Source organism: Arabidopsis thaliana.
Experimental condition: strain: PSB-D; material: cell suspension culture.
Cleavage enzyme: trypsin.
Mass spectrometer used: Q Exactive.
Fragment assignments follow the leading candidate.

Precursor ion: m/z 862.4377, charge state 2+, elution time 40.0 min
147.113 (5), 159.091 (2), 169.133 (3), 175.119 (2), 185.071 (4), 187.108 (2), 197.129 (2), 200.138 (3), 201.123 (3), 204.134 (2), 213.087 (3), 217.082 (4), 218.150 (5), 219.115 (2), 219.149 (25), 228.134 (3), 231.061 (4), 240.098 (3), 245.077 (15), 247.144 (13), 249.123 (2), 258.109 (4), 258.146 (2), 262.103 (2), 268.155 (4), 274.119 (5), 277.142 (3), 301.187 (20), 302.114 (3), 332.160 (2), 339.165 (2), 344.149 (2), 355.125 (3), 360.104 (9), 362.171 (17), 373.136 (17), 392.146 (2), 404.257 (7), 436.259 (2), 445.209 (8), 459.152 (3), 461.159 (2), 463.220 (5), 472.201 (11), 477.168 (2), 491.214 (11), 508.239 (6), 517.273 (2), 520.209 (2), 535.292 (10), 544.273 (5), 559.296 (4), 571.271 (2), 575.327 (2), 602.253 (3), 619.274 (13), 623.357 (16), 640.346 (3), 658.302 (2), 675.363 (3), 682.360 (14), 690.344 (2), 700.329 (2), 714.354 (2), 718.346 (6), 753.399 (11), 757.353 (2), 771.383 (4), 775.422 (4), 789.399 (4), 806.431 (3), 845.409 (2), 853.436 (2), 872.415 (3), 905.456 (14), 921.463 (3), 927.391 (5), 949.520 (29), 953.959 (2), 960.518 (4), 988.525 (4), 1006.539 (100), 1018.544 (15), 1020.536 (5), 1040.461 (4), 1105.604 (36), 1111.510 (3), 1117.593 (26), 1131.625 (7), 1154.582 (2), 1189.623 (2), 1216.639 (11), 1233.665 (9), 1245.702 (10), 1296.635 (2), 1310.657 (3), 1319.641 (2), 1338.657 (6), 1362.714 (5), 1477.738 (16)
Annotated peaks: 147.113: y1, 218.150: y2, 535.292: y5, 682.360: y6, 753.399: y7, 949.520: y9, 1006.539: y10, 1105.604: y11, 1233.665: y12, 1362.714: y13, 1477.738: y14, 247.144: b2, 362.171: b3, 491.214: b4, 619.274: b5, 718.346: b6, 872.415: b8, 200.138: y2-H2O, 201.123: y2-NH3, 988.525: y10-H2O, 1216.639: y12-NH3, 700.329: b6-H2O, 757.353: b7-H2O, 219.149: a2, 463.220: a4, 690.344: a6, 853.436: precursor-H2O++, 169.133: int(PV-CO), 187.108: int(SV), 197.129: int(PV), 217.082: int(DE-CO), 219.115: int(AF), 228.134: int(QV), 240.098: int(EQ-H2O), 245.077: int(DE), 258.109: int(EQ), 258.146: int(SVA), 355.125: int(DEQ-H2O), 373.136: int(DEQ), 472.201: int(VDEQ)
Leading candidate: FVDEQVGPVAFMSVAK - 99%
Molecular formula: C79H122N18O23S
Matched intensity: 60%
Backbone bonds with an ion: 12 of 15
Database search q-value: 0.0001
Observed mass: 1722.861 Da
Another precursor seems to contribute: ETMDLLITETGIGAEK/2 at m/z 860.94, with 477.168: b4, 675.363: y7, 905.456: y9, 1018.544: y10, 1131.625: y11